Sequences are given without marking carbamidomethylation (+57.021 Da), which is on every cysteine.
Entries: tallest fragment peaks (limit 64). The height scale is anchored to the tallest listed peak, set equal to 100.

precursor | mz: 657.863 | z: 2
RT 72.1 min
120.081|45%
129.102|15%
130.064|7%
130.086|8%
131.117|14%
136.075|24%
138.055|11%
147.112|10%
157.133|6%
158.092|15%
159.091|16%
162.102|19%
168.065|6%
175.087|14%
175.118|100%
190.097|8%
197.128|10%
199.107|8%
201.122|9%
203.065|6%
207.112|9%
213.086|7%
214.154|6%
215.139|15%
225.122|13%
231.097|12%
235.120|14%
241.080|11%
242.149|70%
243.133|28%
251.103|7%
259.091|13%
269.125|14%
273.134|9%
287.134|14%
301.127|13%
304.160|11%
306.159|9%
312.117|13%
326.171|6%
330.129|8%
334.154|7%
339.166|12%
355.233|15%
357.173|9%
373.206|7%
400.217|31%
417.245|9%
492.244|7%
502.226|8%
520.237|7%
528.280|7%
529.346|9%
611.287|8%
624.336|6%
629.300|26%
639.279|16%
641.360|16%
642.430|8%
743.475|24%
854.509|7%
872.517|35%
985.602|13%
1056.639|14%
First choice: EEALETLQILR
How sure: 0.99
Mods: none
Elemental formula: C57H99N15O20
Explained intensity: 31%
Bond coverage: 7 of 10
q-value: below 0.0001
Protein match: DNA repair protein RAD51 homolog 3 (Rad51c, Q924H5)
Residues: 46-56
Residues whose order the peaks leave open: Q8-L10
Fragment matches:
175.118	y1
872.517	y7
743.475	y6
355.233	LQI internal
158.092	y1-NH3
1056.639	y9
312.117	b3-H2O
259.091	b2
985.602	y8
231.097	a2
241.080	b2-H2O
529.346	y4
642.430	y5
330.129	b3
854.509	y7-H2O

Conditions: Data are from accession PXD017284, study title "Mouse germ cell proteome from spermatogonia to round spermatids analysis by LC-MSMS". The sample material stems from Mus musculus. Sample details: material: male germ cells; fraction: fraction 1. Proteolytic enzyme: trypsin. The measurements used Q Exactive HF as the mass spectrometer and HCD for fragmentation.